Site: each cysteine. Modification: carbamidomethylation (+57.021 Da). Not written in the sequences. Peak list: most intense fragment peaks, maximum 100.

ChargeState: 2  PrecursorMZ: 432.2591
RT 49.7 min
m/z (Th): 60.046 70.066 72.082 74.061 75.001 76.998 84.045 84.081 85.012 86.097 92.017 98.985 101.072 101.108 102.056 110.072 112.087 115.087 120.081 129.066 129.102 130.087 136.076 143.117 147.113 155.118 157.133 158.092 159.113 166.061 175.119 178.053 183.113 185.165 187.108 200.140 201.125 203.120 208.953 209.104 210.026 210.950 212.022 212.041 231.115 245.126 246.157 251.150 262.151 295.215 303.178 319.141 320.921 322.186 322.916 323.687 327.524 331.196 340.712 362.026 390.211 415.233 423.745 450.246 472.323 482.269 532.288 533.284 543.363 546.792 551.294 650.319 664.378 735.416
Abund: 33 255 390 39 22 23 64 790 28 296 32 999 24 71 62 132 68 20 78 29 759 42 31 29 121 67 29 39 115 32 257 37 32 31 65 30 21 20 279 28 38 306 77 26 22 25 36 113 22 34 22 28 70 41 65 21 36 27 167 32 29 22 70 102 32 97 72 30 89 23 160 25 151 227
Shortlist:
#1 KALTGFAR (0.99)
Molecular formula: C39H66N12O10
Monoisotopic mass: 862.5025 Da
Error: +1.3 ppm
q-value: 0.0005
Source protein: Pyochelin synthetase PchF (pchF, Q9HWG4)
Position in protein: 1387-1394
Species: Pseudomonas aeruginosa
Order not shown by the fragments: G5-F6
Explained peaks: 74.061 immonium T | 84.081 immonium K-17 | 86.097 immonium L/I | 101.108 a1 | 112.087 immonium R-17 | 120.081 immonium F | 158.092 y1-17 | 175.119 y1 | 183.113 b2-17 | 200.140 b2 | 246.157 y2 | 295.215 b3-18 | 323.687 y6-18^2 | 423.745 precursor-17^2 | 450.246 y4 | 533.284 y5-18 | 551.294 y5 | 664.378 y6 | 735.416 y7

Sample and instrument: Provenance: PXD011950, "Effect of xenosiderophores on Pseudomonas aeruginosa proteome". Origin (species): Pseudomonas aeruginosa PAO1. Sample conditions: strain: PAO1; material: cell lysate; medium: iron-starvation medium. The digesting enzyme was trypsin. Acquired on Q Exactive.